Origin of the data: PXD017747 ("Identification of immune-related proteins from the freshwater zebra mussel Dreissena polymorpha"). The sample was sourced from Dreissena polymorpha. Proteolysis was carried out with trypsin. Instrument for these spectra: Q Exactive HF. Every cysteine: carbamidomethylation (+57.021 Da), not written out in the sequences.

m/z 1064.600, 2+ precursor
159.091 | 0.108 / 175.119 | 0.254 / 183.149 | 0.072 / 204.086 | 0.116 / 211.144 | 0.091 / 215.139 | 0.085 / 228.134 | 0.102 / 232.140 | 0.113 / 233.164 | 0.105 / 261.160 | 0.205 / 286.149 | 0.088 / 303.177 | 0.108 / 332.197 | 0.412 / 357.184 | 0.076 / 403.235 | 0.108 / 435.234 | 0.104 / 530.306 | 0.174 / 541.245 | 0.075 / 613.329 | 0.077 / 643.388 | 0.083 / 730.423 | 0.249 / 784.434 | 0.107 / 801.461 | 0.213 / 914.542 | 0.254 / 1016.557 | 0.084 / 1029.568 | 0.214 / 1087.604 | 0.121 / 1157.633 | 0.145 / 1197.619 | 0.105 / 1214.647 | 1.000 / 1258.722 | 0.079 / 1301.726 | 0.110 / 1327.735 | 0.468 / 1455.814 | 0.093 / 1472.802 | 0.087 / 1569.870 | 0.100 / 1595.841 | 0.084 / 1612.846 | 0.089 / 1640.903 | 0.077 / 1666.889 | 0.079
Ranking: none found